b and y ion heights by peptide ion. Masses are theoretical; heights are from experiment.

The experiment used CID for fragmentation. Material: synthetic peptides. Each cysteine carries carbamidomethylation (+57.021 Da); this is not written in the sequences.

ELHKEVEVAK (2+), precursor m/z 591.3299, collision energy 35
```
m/z = 218.150 intensity = 5 ion = y2
m/z = 243.134 intensity = 1 ion = b2
m/z = 273.168 intensity = 1 ion = y5(2+)
m/z = 317.218 intensity = 9 ion = y3
m/z = 319.169 intensity = 1 ion = b5(2+)
m/z = 380.193 intensity = 12 ion = b3
m/z = 401.737 intensity = 1 ion = y7(2+)
m/z = 433.224 intensity = 1 ion = b7(2+)
m/z = 446.261 intensity = 7 ion = y4
m/z = 470.267 intensity = 100 ion = y8(2+)
m/z = 482.759 intensity = 2 ion = b8(2+)
m/z = 508.288 intensity = 6 ion = b4
m/z = 518.277 intensity = 8 ion = b9(2+)
m/z = 526.809 intensity = 19 ion = y9(2+)
m/z = 545.329 intensity = 12 ion = y5
m/z = 637.330 intensity = 3 ion = b5
m/z = 674.372 intensity = 29 ion = y6
m/z = 736.399 intensity = 3 ion = b6
m/z = 802.467 intensity = 30 ion = y7
m/z = 865.441 intensity = 9 ion = b7
m/z = 939.526 intensity = 7 ion = y8
m/z = 964.510 intensity = 8 ion = b8
m/z = 1035.547 intensity = 14 ion = b9
m/z = 1052.610 intensity = 1 ion = y9
```

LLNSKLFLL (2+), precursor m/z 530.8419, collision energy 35
```
m/z = 227.175 intensity = 31 ion = b2
m/z = 245.186 intensity = 27 ion = y2
m/z = 317.220 intensity = 1 ion = y5(2+)
m/z = 341.218 intensity = 6 ion = b3
m/z = 392.254 intensity = 3 ion = y3
m/z = 408.753 intensity = 10 ion = b7(2+)
m/z = 417.758 intensity = 13 ion = y7(2+)
m/z = 428.250 intensity = 4 ion = b4
m/z = 465.295 intensity = 100 ion = b8(2+)
m/z = 474.300 intensity = 15 ion = y8(2+)
m/z = 505.338 intensity = 8 ion = y4
m/z = 556.345 intensity = 7 ion = b5
m/z = 633.433 intensity = 5 ion = y5
m/z = 669.429 intensity = 5 ion = b6
m/z = 720.465 intensity = 11 ion = y6
m/z = 816.498 intensity = 42 ion = b7
m/z = 834.508 intensity = 76 ion = y7
m/z = 929.582 intensity = 36 ion = b8
m/z = 947.592 intensity = 3 ion = y8
```

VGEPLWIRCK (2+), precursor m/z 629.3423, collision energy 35
```
m/z = 286.140 intensity = 4 ion = b3
m/z = 307.143 intensity = 3 ion = y2
m/z = 381.708 intensity = 2 ion = y5(2+)
m/z = 383.193 intensity = 1 ion = b4
m/z = 438.250 intensity = 2 ion = y6(2+)
m/z = 463.245 intensity = 14 ion = y3
m/z = 476.274 intensity = 1 ion = b8(2+)
m/z = 486.776 intensity = 100 ion = y7(2+)
m/z = 496.277 intensity = 6 ion = b5
m/z = 551.297 intensity = 6 ion = y8(2+)
m/z = 556.289 intensity = 2 ion = b9(2+)
m/z = 576.329 intensity = 20 ion = y4
m/z = 579.808 intensity = 14 ion = y9(2+)
m/z = 682.356 intensity = 6 ion = b6
m/z = 762.408 intensity = 26 ion = y5
m/z = 795.440 intensity = 4 ion = b7
m/z = 875.492 intensity = 5 ion = y6
m/z = 951.541 intensity = 4 ion = b8
m/z = 972.545 intensity = 26 ion = y7
m/z = 1101.587 intensity = 1 ion = y8
m/z = 1111.572 intensity = 3 ion = b9
m/z = 1158.609 intensity = 1 ion = y9
```

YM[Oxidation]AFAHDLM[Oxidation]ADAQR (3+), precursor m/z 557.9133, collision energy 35
```
m/z = 175.119 intensity = 1 ion = y1
m/z = 245.124 intensity = 1 ion = y4(2+)
m/z = 303.178 intensity = 1 ion = y2
m/z = 311.106 intensity = 8 ion = b2
m/z = 354.161 intensity = 2 ion = y6(2+)
m/z = 369.157 intensity = 1 ion = b6(2+)
m/z = 374.215 intensity = 10 ion = y3
m/z = 382.143 intensity = 3 ion = b3
m/z = 410.703 intensity = 2 ion = y7(2+)
m/z = 426.671 intensity = 5 ion = b7(2+)
m/z = 468.216 intensity = 1 ion = y8(2+)
m/z = 483.213 intensity = 4 ion = b8(2+)
m/z = 489.242 intensity = 5 ion = y4
m/z = 529.212 intensity = 1 ion = b4
m/z = 536.746 intensity = 36 ion = y9(2+)
m/z = 556.731 intensity = 1 ion = b9(2+)
m/z = 560.279 intensity = 1 ion = y5
m/z = 572.264 intensity = 5 ion = y10(2+)
m/z = 592.249 intensity = 1 ion = b10(2+)
m/z = 600.249 intensity = 1 ion = b5
m/z = 645.798 intensity = 14 ion = y11(2+)
m/z = 649.763 intensity = 10 ion = b11(2+)
m/z = 681.317 intensity = 100 ion = y12(2+)
m/z = 685.281 intensity = 1 ion = b12(2+)
m/z = 707.314 intensity = 7 ion = y6
m/z = 737.308 intensity = 1 ion = b6
m/z = 749.310 intensity = 1 ion = b13(2+)
m/z = 754.835 intensity = 13 ion = y13(2+)
m/z = 820.398 intensity = 2 ion = y7
m/z = 852.334 intensity = 1 ion = b7
m/z = 935.425 intensity = 3 ion = y8
m/z = 965.419 intensity = 1 ion = b8
m/z = 1072.484 intensity = 1 ion = y9
m/z = 1112.454 intensity = 1 ion = b9
m/z = 1143.521 intensity = 1 ion = y10
m/z = 1290.590 intensity = 1 ion = y11
m/z = 1369.555 intensity = 1 ion = b12
```

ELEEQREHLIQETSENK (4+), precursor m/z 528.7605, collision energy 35
```
m/z = 239.119 intensity = 5 ion = y4(2+)
m/z = 243.134 intensity = 1 ion = b2
m/z = 261.156 intensity = 5 ion = y2
m/z = 289.643 intensity = 13 ion = y5(2+)
m/z = 351.165 intensity = 1 ion = b8(3+)
m/z = 354.164 intensity = 6 ion = y6(2+)
m/z = 372.177 intensity = 5 ion = b3
m/z = 390.198 intensity = 12 ion = y3
m/z = 393.193 intensity = 1 ion = b6(2+)
m/z = 400.207 intensity = 6 ion = y10(3+)
m/z = 418.193 intensity = 6 ion = y7(2+)
m/z = 426.554 intensity = 4 ion = b10(3+)
m/z = 443.221 intensity = 1 ion = y11(3+)
m/z = 469.241 intensity = 4 ion = b11(3+)
m/z = 474.735 intensity = 1 ion = y8(2+)
m/z = 477.230 intensity = 100 ion = y4
m/z = 495.255 intensity = 1 ion = y12(3+)
m/z = 501.219 intensity = 6 ion = b4
m/z = 512.255 intensity = 13 ion = b12(3+)
m/z = 526.244 intensity = 1 ion = b8(2+)
m/z = 531.277 intensity = 1 ion = y9(2+)
m/z = 545.937 intensity = 7 ion = b13(3+)
m/z = 574.948 intensity = 4 ion = b14(3+)
m/z = 578.278 intensity = 38 ion = y5
m/z = 580.955 intensity = 4 ion = y14(3+)
m/z = 582.786 intensity = 3 ion = b9(2+)
m/z = 617.962 intensity = 3 ion = b15(3+)
m/z = 629.278 intensity = 2 ion = b5
m/z = 639.328 intensity = 18 ion = b10(2+)
m/z = 655.976 intensity = 1 ion = b16(3+)
m/z = 661.664 intensity = 1 ion = y16(3+)
m/z = 703.357 intensity = 1 ion = b11(2+)
m/z = 707.321 intensity = 18 ion = y6
m/z = 742.379 intensity = 1 ion = y12(2+)
m/z = 767.878 intensity = 9 ion = b12(2+)
m/z = 785.379 intensity = 1 ion = b6
m/z = 818.402 intensity = 1 ion = b13(2+)
m/z = 835.379 intensity = 2 ion = y7
m/z = 1051.480 intensity = 1 ion = b8
```

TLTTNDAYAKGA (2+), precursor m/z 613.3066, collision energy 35
```
m/z = 215.139 intensity = 24 ion = b2
m/z = 275.171 intensity = 12 ion = y3
m/z = 316.187 intensity = 7 ion = b3
m/z = 346.208 intensity = 28 ion = y4
m/z = 405.193 intensity = 7 ion = y8(2+)
m/z = 417.234 intensity = 2 ion = b4
m/z = 506.241 intensity = 28 ion = y10(2+)
m/z = 509.272 intensity = 23 ion = y5
m/z = 531.277 intensity = 10 ion = b5
m/z = 540.272 intensity = 27 ion = b10(2+)
m/z = 568.783 intensity = 97 ion = b11(2+)
m/z = 580.309 intensity = 14 ion = y6
m/z = 646.304 intensity = 9 ion = b6
m/z = 695.336 intensity = 13 ion = y7
m/z = 717.341 intensity = 6 ion = b7
m/z = 809.379 intensity = 16 ion = y8
m/z = 880.405 intensity = 7 ion = b8
m/z = 910.427 intensity = 29 ion = y9
m/z = 951.442 intensity = 23 ion = b9
m/z = 1011.474 intensity = 100 ion = y10
m/z = 1079.537 intensity = 7 ion = b10
m/z = 1124.558 intensity = 1 ion = y11
```

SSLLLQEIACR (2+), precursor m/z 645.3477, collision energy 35
```
m/z = 288.155 intensity = 16 ion = b3
m/z = 335.150 intensity = 55 ion = y2
m/z = 388.690 intensity = 1 ion = y6(2+)
m/z = 401.239 intensity = 32 ion = b4
m/z = 406.187 intensity = 84 ion = y3
m/z = 445.232 intensity = 2 ion = y7(2+)
m/z = 501.774 intensity = 7 ion = y8(2+)
m/z = 514.324 intensity = 42 ion = b5
m/z = 519.271 intensity = 42 ion = y4
m/z = 558.316 intensity = 26 ion = y9(2+)
m/z = 601.832 intensity = 17 ion = y10(2+)
m/z = 648.313 intensity = 1 ion = y5
m/z = 771.425 intensity = 27 ion = b7
m/z = 776.372 intensity = 100 ion = y6
m/z = 884.509 intensity = 49 ion = b8
m/z = 889.456 intensity = 75 ion = y7
m/z = 955.546 intensity = 35 ion = b9
m/z = 1002.540 intensity = 22 ion = y8
m/z = 1115.577 intensity = 23 ion = b10
m/z = 1115.624 intensity = 23 ion = y9
m/z = 1202.656 intensity = 1 ion = y10
```

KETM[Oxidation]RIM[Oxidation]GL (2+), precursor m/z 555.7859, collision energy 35
```
m/z = 189.123 intensity = 3 ion = y2
m/z = 258.145 intensity = 6 ion = b2
m/z = 331.668 intensity = 1 ion = b5(2+)
m/z = 336.159 intensity = 12 ion = y3
m/z = 359.193 intensity = 2 ion = b3
m/z = 388.210 intensity = 3 ion = b6(2+)
m/z = 427.217 intensity = 2 ion = y7(2+)
m/z = 449.243 intensity = 5 ion = y4
m/z = 461.728 intensity = 30 ion = b7(2+)
m/z = 490.239 intensity = 11 ion = b8(2+)
m/z = 491.738 intensity = 100 ion = y8(2+)
m/z = 506.228 intensity = 22 ion = b4
m/z = 605.344 intensity = 8 ion = y5
m/z = 662.329 intensity = 6 ion = b5
m/z = 752.379 intensity = 7 ion = y6
m/z = 775.413 intensity = 15 ion = b6
m/z = 853.427 intensity = 43 ion = y7
m/z = 922.448 intensity = 1 ion = b7
m/z = 979.470 intensity = 1 ion = b8
m/z = 982.470 intensity = 50 ion = y8
```

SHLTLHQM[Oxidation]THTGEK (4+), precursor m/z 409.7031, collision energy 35
```
m/z = 147.113 intensity = 24 ion = y1
m/z = 167.092 intensity = 3 ion = y3(2+)
m/z = 191.099 intensity = 1 ion = y5(3+)
m/z = 217.616 intensity = 6 ion = y4(2+)
m/z = 220.119 intensity = 1 ion = b4(2+)
m/z = 225.098 intensity = 41 ion = b2
m/z = 230.462 intensity = 1 ion = b6(3+)
m/z = 273.149 intensity = 1 ion = b7(3+)
m/z = 276.155 intensity = 2 ion = y2
m/z = 276.661 intensity = 2 ion = b5(2+)
m/z = 286.145 intensity = 3 ion = y5(2+)
m/z = 322.160 intensity = 2 ion = b8(3+)
m/z = 333.177 intensity = 7 ion = y3
m/z = 338.182 intensity = 6 ion = b3
m/z = 345.190 intensity = 12 ion = b6(2+)
m/z = 362.166 intensity = 16 ion = y9(3+)
m/z = 399.861 intensity = 14 ion = y10(3+)
m/z = 410.187 intensity = 1 ion = y7(2+)
m/z = 433.543 intensity = 16 ion = y11(3+)
m/z = 434.225 intensity = 17 ion = y4
m/z = 435.212 intensity = 11 ion = b11(3+)
m/z = 471.238 intensity = 75 ion = y12(3+)
m/z = 474.216 intensity = 16 ion = y8(2+)
m/z = 482.737 intensity = 10 ion = b8(2+)
m/z = 497.233 intensity = 100 ion = b13(3+)
m/z = 533.261 intensity = 7 ion = b9(2+)
m/z = 542.746 intensity = 12 ion = y9(2+)
m/z = 552.314 intensity = 6 ion = b5
m/z = 571.283 intensity = 3 ion = y5
m/z = 599.288 intensity = 7 ion = y10(2+)
m/z = 601.790 intensity = 6 ion = b10(2+)
m/z = 649.812 intensity = 4 ion = y11(2+)
m/z = 652.314 intensity = 2 ion = b11(2+)
m/z = 672.331 intensity = 1 ion = y6
m/z = 680.825 intensity = 1 ion = b12(2+)
m/z = 689.373 intensity = 2 ion = b6
m/z = 706.354 intensity = 2 ion = y12(2+)
m/z = 745.346 intensity = 1 ion = b13(2+)
m/z = 817.432 intensity = 1 ion = b7
m/z = 819.367 intensity = 1 ion = y7
m/z = 947.425 intensity = 1 ion = y8
m/z = 1065.515 intensity = 1 ion = b9
m/z = 1084.484 intensity = 1 ion = y9
```

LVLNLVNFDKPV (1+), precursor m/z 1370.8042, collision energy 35
```
m/z = 440.287 intensity = 20 ion = b4
m/z = 553.371 intensity = 29 ion = b5
m/z = 605.329 intensity = 17 ion = y5
m/z = 652.439 intensity = 33 ion = b6
m/z = 719.372 intensity = 59 ion = y6
m/z = 766.482 intensity = 36 ion = b7
m/z = 818.441 intensity = 19 ion = y7
m/z = 913.551 intensity = 95 ion = b8
m/z = 931.525 intensity = 5 ion = y8
m/z = 1028.578 intensity = 100 ion = b9
m/z = 1045.568 intensity = 16 ion = y9
m/z = 1156.672 intensity = 69 ion = b10
m/z = 1158.652 intensity = 33 ion = y10
m/z = 1253.725 intensity = 41 ion = b11
m/z = 1257.720 intensity = 3 ion = y11
```

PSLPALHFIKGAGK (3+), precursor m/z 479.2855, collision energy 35
```
m/z = 147.113 intensity = 1 ion = y1
m/z = 185.092 intensity = 10 ion = b2
m/z = 204.134 intensity = 1 ion = y2
m/z = 275.171 intensity = 1 ion = y3
m/z = 287.190 intensity = 1 ion = y6(2+)
m/z = 298.176 intensity = 8 ion = b3
m/z = 332.193 intensity = 5 ion = y4
m/z = 358.708 intensity = 29 ion = b7(2+)
m/z = 360.724 intensity = 6 ion = y7(2+)
m/z = 395.229 intensity = 1 ion = b4
m/z = 429.253 intensity = 13 ion = y8(2+)
m/z = 432.242 intensity = 13 ion = b8(2+)
m/z = 460.288 intensity = 7 ion = y5
m/z = 466.266 intensity = 2 ion = b5
m/z = 485.795 intensity = 2 ion = y9(2+)
m/z = 521.314 intensity = 5 ion = y10(2+)
m/z = 552.832 intensity = 3 ion = b10(2+)
m/z = 569.840 intensity = 100 ion = y11(2+)
m/z = 573.372 intensity = 12 ion = y6
m/z = 579.350 intensity = 8 ion = b6
m/z = 581.343 intensity = 2 ion = b11(2+)
m/z = 616.861 intensity = 3 ion = b12(2+)
m/z = 626.382 intensity = 71 ion = y12(2+)
m/z = 645.372 intensity = 6 ion = b13(2+)
m/z = 669.898 intensity = 93 ion = y13(2+)
m/z = 716.409 intensity = 4 ion = b7
m/z = 720.440 intensity = 19 ion = y7
m/z = 857.499 intensity = 3 ion = y8
m/z = 863.477 intensity = 1 ion = b8
m/z = 970.583 intensity = 1 ion = y9
m/z = 976.561 intensity = 2 ion = b9
m/z = 1041.620 intensity = 1 ion = y10
m/z = 1138.673 intensity = 1 ion = y11
```

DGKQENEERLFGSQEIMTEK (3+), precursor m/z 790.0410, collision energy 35
```
m/z = 276.155 intensity = 7 ion = y2
m/z = 301.151 intensity = 5 ion = b3
m/z = 311.167 intensity = 2 ion = y5(2+)
m/z = 336.651 intensity = 3 ion = b6(2+)
m/z = 377.203 intensity = 22 ion = y3
m/z = 401.172 intensity = 2 ion = b7(2+)
m/z = 429.209 intensity = 15 ion = b4
m/z = 439.718 intensity = 3 ion = y7(2+)
m/z = 483.234 intensity = 5 ion = y8(2+)
m/z = 508.244 intensity = 24 ion = y4
m/z = 511.745 intensity = 4 ion = y9(2+)
m/z = 543.744 intensity = 17 ion = b9(2+)
m/z = 558.252 intensity = 13 ion = b5
m/z = 585.279 intensity = 5 ion = y10(2+)
m/z = 600.286 intensity = 16 ion = b10(2+)
m/z = 621.328 intensity = 31 ion = y5
m/z = 672.295 intensity = 11 ion = b6
m/z = 673.820 intensity = 48 ion = b11(2+)
m/z = 702.331 intensity = 11 ion = b12(2+)
m/z = 719.872 intensity = 22 ion = y12(2+)
m/z = 745.847 intensity = 100 ion = b13(2+)
m/z = 750.370 intensity = 30 ion = y6
m/z = 784.393 intensity = 4 ion = y13(2+)
```

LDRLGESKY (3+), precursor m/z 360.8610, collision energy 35
```
m/z = 182.081 intensity = 2 ion = y1
m/z = 193.113 intensity = 1 ion = b3(2+)
m/z = 199.108 intensity = 1 ion = y3(2+)
m/z = 229.118 intensity = 2 ion = b2
m/z = 249.655 intensity = 1 ion = b4(2+)
m/z = 263.629 intensity = 1 ion = y4(2+)
m/z = 278.166 intensity = 1 ion = b5(2+)
m/z = 292.140 intensity = 1 ion = y5(2+)
m/z = 310.176 intensity = 1 ion = y2
m/z = 342.687 intensity = 4 ion = b6(2+)
m/z = 348.682 intensity = 1 ion = y6(2+)
m/z = 385.219 intensity = 2 ion = b3
m/z = 386.203 intensity = 1 ion = b7(2+)
m/z = 397.208 intensity = 6 ion = y3
m/z = 426.732 intensity = 12 ion = y7(2+)
m/z = 450.251 intensity = 1 ion = b8(2+)
m/z = 484.246 intensity = 100 ion = y8(2+)
m/z = 498.303 intensity = 1 ion = b4
m/z = 526.251 intensity = 2 ion = y4
m/z = 555.325 intensity = 1 ion = b5
m/z = 583.272 intensity = 3 ion = y5
m/z = 684.367 intensity = 1 ion = b6
m/z = 696.356 intensity = 1 ion = y6
m/z = 771.400 intensity = 1 ion = b7
```